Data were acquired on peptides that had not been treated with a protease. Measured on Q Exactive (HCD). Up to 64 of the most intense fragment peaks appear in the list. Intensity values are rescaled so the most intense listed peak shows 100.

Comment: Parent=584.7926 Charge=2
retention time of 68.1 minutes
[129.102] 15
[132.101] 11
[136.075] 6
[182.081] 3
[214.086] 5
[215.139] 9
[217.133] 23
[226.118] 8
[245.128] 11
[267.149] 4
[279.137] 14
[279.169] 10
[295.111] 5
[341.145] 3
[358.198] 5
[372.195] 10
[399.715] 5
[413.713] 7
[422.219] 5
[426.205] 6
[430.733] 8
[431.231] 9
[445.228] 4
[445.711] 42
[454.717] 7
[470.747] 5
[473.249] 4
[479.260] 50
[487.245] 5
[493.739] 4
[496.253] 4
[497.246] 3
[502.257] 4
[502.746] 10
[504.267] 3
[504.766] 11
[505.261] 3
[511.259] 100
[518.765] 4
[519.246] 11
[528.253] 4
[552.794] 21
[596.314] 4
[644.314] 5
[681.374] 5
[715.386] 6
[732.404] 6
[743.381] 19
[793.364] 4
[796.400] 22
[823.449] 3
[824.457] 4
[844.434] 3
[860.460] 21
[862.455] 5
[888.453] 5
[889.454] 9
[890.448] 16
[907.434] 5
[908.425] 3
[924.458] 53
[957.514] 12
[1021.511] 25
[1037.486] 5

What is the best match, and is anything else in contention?
FPQDRVFM[Oxidation]L, 99%

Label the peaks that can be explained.
y1+: 132.101
y2+: 279.137
y3+: 426.205
y5+: 681.374
y6+: 796.400
y7+: 924.458
y8+: 1021.511
y8++: 511.259
b2+: 245.128
b5+: 644.314
b6+: 743.381
b6++: 372.195
b7+: 890.448
b8+: 1037.486
b8++: 519.246
y2-CH4SO+: 215.139
y6-CH4SO+: 732.404
y7-CH4SO+: 860.460
y7-NH3+: 907.434
y8-CH4SO+: 957.514
y8-CH4SO++: 479.260
y8-H2O++: 502.257
y8-NH3++: 502.746
a2+: 217.133
a6+: 715.386
a7+: 862.455
prec-CH4SO++: 552.794
int(PQ): 226.118
int(FM[Oxidation]): 295.111
int(PQD): 341.145
int(PQDR): 497.246
int(PQDRV): 596.314

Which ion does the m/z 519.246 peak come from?
That's b8++ at m/z 519.246, in other words the first 8 residues (FPQDRVFM), charge 2+.

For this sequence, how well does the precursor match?
The calculated m/z equals 584.7946; accordingly, the error equals -3.4 ppm.

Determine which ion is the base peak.
At m/z 511.259: y8++, corresponding to the last 8 residues (PQDRVFML), charge 2+.